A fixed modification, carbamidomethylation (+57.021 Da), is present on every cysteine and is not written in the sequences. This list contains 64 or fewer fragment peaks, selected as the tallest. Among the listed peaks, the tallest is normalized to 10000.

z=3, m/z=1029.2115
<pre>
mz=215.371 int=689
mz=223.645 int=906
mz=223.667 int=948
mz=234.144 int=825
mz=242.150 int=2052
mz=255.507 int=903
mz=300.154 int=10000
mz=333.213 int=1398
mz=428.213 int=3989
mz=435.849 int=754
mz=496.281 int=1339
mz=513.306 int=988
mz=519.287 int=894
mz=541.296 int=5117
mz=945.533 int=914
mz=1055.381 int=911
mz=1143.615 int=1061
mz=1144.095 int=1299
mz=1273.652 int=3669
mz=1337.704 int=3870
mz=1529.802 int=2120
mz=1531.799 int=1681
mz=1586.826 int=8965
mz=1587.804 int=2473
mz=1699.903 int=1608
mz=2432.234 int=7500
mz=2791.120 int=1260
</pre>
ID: ADIIGAIFGQTEGLLGPEMNLNELQKVSK
Conf.: probable
PTMs: none; Formula: C136H225N35O44S; Mass error: -1.3 ppm; Share of listed intensity explained: 66%; Bond coverage: 10 of 28; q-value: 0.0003; Protein match: DNA primase DnaG (dnaG, A0A060HGP2); Position in protein: 5-33; Taxon: Nitrososphaera viennensis; Order not fixed by the main ion series: A1-I3, I4-A6, F8-G13, P17-L21, N22-K26, S28-K29
What each peak is: y2 = 234.144; y3 = 333.213; y8 = 945.533; y13 = 1529.802; y14 = 1586.826; y15 = 1699.903; y22 = 2432.234; b3 = 300.154; b6 = 541.296; b13 = 1273.652; a6 = 513.306; int LQ = 242.150

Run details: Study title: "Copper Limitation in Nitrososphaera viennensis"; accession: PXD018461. The specimen is from Nitrososphaera viennensis EN76. Proteolytic enzyme: trypsin. The measurements were made on Q Exactive Plus. These are deconvoluted peaks, so an ion of higher charge, the precursor included, can appear at its 1+ m/z.